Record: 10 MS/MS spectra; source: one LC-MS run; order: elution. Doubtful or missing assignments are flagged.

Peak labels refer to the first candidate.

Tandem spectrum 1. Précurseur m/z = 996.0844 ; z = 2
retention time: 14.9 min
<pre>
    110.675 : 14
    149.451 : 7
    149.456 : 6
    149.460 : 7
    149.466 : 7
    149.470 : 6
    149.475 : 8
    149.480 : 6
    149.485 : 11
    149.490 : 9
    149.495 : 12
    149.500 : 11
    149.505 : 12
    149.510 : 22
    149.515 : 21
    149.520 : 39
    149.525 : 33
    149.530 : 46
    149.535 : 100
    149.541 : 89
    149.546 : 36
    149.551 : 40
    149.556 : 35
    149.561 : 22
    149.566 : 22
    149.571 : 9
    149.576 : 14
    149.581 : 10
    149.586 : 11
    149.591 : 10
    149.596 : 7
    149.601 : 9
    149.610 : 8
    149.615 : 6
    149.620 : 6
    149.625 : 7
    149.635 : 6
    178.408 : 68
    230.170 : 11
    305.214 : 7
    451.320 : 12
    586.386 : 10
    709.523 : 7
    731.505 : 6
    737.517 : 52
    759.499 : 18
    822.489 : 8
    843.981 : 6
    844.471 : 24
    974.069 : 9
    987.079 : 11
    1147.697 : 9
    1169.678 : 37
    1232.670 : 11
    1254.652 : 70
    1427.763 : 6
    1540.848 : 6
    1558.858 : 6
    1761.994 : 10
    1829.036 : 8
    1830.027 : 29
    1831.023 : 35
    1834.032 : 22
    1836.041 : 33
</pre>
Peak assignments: 451.320 [y1]; 844.471 [y4]; 1254.652 [y8]; 737.517 [b1]; 1147.697 [b5]; 1427.763 [b7]; 1540.848 [b8]; 709.523 [a1]; 987.079 [precursor-18(2+)]; 305.214 [intact tag]
Candidate: [TMTpro]-K[TMTpro]PPTDEELK[TMTpro] with a sodium ion in place of a proton (+21.982 Da); the site is not settled
Confidence: 0.90
Observed mass: 1990.154 Da

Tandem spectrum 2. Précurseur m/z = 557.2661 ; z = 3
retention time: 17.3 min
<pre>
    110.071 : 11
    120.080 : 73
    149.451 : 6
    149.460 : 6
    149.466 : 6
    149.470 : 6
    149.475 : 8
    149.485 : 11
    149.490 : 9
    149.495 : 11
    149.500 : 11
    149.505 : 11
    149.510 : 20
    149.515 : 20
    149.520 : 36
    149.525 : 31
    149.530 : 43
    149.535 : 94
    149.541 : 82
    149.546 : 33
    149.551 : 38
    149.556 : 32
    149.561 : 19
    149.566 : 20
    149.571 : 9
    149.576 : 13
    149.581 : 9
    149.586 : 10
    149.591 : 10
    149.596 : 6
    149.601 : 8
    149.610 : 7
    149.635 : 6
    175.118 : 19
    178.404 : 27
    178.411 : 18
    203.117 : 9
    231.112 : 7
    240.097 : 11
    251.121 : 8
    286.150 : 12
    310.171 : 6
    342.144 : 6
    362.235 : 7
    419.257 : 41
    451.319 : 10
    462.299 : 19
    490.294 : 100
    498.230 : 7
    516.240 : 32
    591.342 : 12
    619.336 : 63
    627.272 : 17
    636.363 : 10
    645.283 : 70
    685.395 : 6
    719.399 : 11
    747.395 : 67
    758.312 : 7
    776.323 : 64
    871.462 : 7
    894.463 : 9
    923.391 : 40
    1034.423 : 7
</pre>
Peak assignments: 175.118 [y1]; 516.240 [y4]; 645.283 [y5]; 776.323 [y6]; 923.391 [y7]; 362.235 [b1]; 419.257 [b2]; 490.294 [b3]; 619.336 [b4]; 747.395 [b5]; 894.463 [b6]; 286.150 [y2-18]; 498.230 [y4-18]; 627.272 [y5-18]; 758.312 [y6-18]; 1034.423 [y8-17]; 462.299 [a3]; 591.342 [a4]; 719.399 [a5]; 120.080 [imm(F)]
Candidate: [TMTpro]-GGAEQFMEET[Dehydrated]ER
Confidence: 0.40
Could also be: [TMTpro]-GGAEQFMEETE[Dehydrated]R 0.35; [TMTpro]-GGAEQFMEE[Dehydrated]TER 0.15
Observed mass: 1668.776 Da

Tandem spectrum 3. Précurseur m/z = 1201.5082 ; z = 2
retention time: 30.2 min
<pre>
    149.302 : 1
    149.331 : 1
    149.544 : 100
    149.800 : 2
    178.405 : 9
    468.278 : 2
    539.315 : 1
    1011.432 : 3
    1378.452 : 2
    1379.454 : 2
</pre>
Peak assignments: 1378.452 [y12]; 468.278 [b1]; 539.315 [b2]; 1379.454 [y12 13C]
Candidate: [TMTpro]-YAALSVDGEDENEGEDYAE and a sodium ion in place of a proton (+21.982 Da), position not fixed by the fragments
Confidence: 0.40
Observed mass: 2401.002 Da

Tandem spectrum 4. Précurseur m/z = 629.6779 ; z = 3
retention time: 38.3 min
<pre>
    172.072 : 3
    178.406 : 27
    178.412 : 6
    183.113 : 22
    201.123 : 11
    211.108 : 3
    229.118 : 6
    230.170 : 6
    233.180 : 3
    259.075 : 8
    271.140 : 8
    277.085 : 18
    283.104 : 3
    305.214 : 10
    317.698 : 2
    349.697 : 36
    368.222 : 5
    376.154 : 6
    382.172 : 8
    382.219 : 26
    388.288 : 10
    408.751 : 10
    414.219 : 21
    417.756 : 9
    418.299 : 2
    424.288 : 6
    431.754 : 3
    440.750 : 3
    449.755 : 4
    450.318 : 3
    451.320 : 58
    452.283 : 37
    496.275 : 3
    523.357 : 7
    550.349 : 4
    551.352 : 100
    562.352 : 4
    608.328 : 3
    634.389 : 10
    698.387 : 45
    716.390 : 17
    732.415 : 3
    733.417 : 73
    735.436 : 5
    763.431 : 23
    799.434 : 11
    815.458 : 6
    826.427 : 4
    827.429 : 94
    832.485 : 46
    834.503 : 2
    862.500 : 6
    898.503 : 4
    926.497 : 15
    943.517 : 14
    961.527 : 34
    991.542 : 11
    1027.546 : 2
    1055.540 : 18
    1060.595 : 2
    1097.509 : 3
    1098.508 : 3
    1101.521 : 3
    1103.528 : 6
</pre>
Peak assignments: 451.320 [y1]; 733.417 [y4]; 832.485 [y5]; 961.527 [y6]; 1060.595 [y7]; 452.283 [b1]; 551.352 [b2]; 698.387 [b3]; 827.429 [b4]; 926.497 [b5]; 1055.540 [b6]; 562.352 [y2-17]; 716.390 [y4-17]; 815.458 [y5-17]; 943.517 [y6-18]; 634.389 [b3-64]; 763.431 [b4-64]; 862.500 [b5-64]; 991.542 [b6-64]; 424.288 [a1]; 523.357 [a2]; 799.434 [a4]; 898.503 [a5]; 1027.546 [a6]; 201.123 [int. EV-28]; 211.108 [int. EV-18]; 229.118 [int. EV]; 259.075 [int. M[Oxidation]E-18]; 277.085 [int. M[Oxidation]E]; 283.104 [int. D[Dehydrated]GQ]; 376.154 [int. VM[Oxidation]E]; 382.172 [int. VD[Dehydrated]GQ]; 305.214 [intact tag]
Candidate: [TMTpro]-FVM[Oxidation]EVEVD[Dehydrated]GQK[TMTpro]
Confidence: 0.90
Formula: C72[13C]14H137N15[15N]4O25S
Error: +0.7 ppm
Backbone bonds with an ion: 8 of 10
Observed mass: 1886.012 Da
Order not shown by the fragments: D8-Q10

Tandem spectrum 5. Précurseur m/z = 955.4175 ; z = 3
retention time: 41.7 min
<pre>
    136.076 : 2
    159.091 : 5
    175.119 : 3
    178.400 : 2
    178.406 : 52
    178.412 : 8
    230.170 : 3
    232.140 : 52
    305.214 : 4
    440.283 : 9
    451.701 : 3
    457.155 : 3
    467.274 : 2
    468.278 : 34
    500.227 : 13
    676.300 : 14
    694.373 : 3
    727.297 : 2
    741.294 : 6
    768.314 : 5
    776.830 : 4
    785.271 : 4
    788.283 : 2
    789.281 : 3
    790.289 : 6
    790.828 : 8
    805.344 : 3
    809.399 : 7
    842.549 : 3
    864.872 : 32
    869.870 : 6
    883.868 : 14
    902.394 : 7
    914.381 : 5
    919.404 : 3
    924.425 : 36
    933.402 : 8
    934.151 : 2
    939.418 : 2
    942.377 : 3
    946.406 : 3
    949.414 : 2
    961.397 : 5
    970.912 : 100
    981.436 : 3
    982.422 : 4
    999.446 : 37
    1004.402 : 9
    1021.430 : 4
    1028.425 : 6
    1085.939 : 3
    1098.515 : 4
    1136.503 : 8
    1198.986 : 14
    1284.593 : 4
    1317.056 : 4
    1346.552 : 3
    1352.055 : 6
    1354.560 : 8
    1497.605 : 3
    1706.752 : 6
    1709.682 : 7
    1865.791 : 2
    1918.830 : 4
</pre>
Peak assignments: 175.119 [y1]; 232.140 [y2]; 676.300 [y7]; 805.344 [y8]; 902.394 [y9]; 451.701 [y9(2+)]; 999.446 [y10]; 500.227 [y10(2+)]; 1098.515 [y11]; 1284.593 [y12]; 1706.752 [y15]; 970.912 [y17(2+)]; 1028.425 [y18(2+)]; 1085.939 [y19(2+)]; 1198.986 [y21(2+)]; 468.278 [b1]; 694.373 [b3]; 809.399 [b4]; 924.425 [b5]; 1865.791 [b12]; 981.436 [y10-18]; 982.422 [y10-17]; 440.283 [a1]; 949.414 [precursor-18(3+)]; 457.155 [int. PEDD]; 136.076 [imm(Y)]; 159.091 [imm(W)]; 305.214 [intact tag]
Candidate: [TMTpro]-YPEDDPDYC[Carbamidomethyl]VWVPPEGQSGDGR and a sodium ion in place of a proton (+21.982 Da), position not fixed by the fragments
Confidence: 0.90
Observed mass: 2863.231 Da

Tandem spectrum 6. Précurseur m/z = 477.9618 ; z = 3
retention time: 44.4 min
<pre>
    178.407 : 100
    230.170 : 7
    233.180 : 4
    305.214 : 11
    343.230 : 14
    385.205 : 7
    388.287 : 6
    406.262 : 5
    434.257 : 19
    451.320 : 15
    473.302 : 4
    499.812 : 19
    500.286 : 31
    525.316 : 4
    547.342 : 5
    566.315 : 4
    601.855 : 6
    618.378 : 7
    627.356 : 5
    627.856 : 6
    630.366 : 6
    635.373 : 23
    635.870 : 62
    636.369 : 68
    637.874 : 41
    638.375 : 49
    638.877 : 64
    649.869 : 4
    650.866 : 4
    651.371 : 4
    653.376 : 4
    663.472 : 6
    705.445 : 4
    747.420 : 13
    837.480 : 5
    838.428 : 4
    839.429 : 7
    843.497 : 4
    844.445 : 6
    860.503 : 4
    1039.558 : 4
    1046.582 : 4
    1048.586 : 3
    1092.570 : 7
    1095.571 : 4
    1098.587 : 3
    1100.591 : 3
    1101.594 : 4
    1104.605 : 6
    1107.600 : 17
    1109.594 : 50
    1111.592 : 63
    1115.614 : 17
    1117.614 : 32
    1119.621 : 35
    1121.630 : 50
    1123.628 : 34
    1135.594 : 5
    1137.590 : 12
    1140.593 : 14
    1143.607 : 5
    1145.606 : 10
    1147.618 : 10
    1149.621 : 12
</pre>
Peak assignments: none
Candidate: unidentified
Observed mass: 1430.864 Da

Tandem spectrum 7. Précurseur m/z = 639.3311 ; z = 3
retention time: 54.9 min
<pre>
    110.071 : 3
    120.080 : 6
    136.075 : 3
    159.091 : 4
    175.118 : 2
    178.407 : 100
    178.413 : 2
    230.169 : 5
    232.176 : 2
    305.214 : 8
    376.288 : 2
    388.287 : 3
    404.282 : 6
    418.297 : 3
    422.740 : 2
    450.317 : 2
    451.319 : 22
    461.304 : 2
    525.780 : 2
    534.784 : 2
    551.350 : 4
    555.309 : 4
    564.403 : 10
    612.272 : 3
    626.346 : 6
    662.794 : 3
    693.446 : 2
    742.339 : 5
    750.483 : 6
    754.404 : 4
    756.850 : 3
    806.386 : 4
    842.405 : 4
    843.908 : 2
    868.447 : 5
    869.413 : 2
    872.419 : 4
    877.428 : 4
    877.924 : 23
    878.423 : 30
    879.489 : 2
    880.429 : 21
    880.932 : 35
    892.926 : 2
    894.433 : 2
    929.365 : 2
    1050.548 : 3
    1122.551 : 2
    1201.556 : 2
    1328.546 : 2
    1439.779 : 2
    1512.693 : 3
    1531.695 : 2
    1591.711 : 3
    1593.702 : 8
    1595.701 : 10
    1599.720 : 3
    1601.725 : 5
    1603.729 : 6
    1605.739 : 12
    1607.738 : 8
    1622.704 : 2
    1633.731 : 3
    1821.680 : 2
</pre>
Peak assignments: 451.319 [y1]; 564.403 [y2]; 693.446 [y3]; 422.740 [y4(2+)]; 1512.693 [y9]; 756.850 [y9(2+)]; 404.282 [b1]; 551.350 [b2]; 376.288 [a1]; 120.080 [imm(F)]; 305.214 [intact tag]
Candidate: [TMTpro]-VFC[Carbamidomethyl]MTEEELK[TMTpro] plus a sodium ion in place of a proton (+21.982 Da), site not determined
Confidence: 0.40
Observed mass: 1914.971 Da

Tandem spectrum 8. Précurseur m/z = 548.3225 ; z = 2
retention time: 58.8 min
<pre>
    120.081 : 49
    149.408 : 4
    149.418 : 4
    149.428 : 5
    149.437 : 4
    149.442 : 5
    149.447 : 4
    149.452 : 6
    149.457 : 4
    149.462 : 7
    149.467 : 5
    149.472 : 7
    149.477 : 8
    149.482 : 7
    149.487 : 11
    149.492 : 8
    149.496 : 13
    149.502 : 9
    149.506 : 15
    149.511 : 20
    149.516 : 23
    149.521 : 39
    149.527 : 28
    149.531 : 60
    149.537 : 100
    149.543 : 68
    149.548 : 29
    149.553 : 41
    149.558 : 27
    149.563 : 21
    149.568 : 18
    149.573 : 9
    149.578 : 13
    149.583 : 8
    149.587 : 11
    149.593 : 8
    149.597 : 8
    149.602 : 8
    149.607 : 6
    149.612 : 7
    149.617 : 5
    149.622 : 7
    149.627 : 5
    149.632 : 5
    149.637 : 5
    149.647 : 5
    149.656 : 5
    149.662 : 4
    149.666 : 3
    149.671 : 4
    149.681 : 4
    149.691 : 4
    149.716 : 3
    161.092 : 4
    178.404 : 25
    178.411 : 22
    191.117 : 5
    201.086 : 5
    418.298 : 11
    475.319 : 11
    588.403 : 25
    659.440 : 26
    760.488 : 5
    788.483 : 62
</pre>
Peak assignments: 161.092 [y2]; 418.298 [b1]; 475.319 [b2]; 588.403 [b3]; 659.440 [b4]; 788.483 [b5]; 760.488 [a5]; 120.081 [imm(F)]
Candidate: [TMTpro]-IGIAEFAA
Confidence: 0.98
Formula: C45[13C]7H83N9[15N]2O14
Error: +0.7 ppm
Backbone bonds with an ion: 6 of 7
Observed mass: 1094.630 Da
Peptide ends: one end was not made by the enzyme
Order not shown by the fragments: none

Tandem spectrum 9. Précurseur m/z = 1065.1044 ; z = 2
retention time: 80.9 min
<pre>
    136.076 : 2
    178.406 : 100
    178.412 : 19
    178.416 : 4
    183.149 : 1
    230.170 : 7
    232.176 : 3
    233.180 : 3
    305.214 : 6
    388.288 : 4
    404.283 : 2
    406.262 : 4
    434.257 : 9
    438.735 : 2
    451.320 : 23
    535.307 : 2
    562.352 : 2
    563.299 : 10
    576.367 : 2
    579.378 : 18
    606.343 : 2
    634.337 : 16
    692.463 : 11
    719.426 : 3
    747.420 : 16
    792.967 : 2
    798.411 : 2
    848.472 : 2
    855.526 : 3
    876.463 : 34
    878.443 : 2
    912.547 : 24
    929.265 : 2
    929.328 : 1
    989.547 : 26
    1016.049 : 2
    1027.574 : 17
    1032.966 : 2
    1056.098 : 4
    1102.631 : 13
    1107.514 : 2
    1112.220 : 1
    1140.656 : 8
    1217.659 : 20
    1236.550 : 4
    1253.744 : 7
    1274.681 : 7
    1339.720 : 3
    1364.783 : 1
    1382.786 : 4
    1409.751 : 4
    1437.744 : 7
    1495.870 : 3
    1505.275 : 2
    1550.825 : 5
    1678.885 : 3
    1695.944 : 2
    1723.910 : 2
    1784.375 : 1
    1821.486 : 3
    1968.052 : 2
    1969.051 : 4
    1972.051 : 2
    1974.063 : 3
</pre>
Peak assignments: 451.320 [y1]; 579.378 [y2]; 692.463 [y3]; 855.526 [y4]; 912.547 [y5]; 1027.574 [y6]; 1140.656 [y7]; 1253.744 [y8]; 1382.786 [y9]; 1495.870 [y10]; 1695.944 [y12]; 848.472 [y12(2+)]; 434.257 [b1]; 563.299 [b2]; 634.337 [b3]; 747.420 [b4]; 876.463 [b5]; 989.547 [b6]; 1102.631 [b7]; 1217.659 [b8]; 1274.681 [b9]; 1437.744 [b10]; 1550.825 [b11]; 1678.885 [b12]; 562.352 [y2-17]; 1364.783 [y9-18]; 406.262 [a1]; 535.307 [a2]; 606.343 [a3]; 719.426 [a4]; 1409.751 [a10]; 1056.098 [precursor-18(2+)]; 136.076 [imm(Y)]; 305.214 [intact tag]
Candidate: [TMTpro]-EEALELIN[Deamidated]GYIQK[TMTpro]
Confidence: 0.99
Formula: C84[13C]14H159N17[15N]4O30
Error: +1.4 ppm
Backbone bonds with an ion: 12 of 12
Observed mass: 2128.194 Da
Order not shown by the fragments: none

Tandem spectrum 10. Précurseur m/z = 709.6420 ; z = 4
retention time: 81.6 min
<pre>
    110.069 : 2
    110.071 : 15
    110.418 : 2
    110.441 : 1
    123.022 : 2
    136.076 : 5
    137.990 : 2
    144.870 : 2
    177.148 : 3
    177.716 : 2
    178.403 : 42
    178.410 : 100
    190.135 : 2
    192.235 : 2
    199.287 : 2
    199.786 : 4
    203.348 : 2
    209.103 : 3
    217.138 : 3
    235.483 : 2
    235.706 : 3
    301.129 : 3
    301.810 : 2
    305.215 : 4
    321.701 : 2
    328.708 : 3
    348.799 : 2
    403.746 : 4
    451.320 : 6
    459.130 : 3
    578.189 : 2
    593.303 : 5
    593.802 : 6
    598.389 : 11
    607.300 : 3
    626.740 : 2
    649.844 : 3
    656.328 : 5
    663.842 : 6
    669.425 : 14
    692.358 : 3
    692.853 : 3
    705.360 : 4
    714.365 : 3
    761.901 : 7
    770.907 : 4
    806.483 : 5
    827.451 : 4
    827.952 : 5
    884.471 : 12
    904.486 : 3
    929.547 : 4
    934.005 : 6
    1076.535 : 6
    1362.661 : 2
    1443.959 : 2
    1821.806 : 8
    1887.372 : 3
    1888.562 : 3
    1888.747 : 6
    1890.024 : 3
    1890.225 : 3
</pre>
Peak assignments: 451.320 [y1]; 598.389 [y2]; 669.425 [y3]; 806.483 [y4]; 403.746 [y4(2+)]; 904.486 [b5]; 1076.535 [b7]; 607.300 [b8(2+)]; 663.842 [b9(2+)]; 714.365 [b10(2+)]; 770.907 [b11(2+)]; 827.451 [b12(2+)]; 884.471 [b13(2+)]; 934.005 [b14(2+)]; 705.360 [b10-18(2+)]; 761.901 [b11-18(2+)]; 110.071 [imm(H)]; 136.076 [imm(Y)]; 305.215 [intact tag]; 827.952 [b12(2+) 13C]
Candidate: [TMTpro]-FAH[Oxidation]IDGDHLTLLNVYHAFK[TMTpro]
Confidence: 0.70
Observed mass: 2834.539 Da

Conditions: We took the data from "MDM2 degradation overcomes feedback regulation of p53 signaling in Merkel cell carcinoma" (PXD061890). The sample analysed here came from Homo sapiens. The peptides result from digestion with trypsin. Acquired on Orbitrap Fusion Lumos with HCD.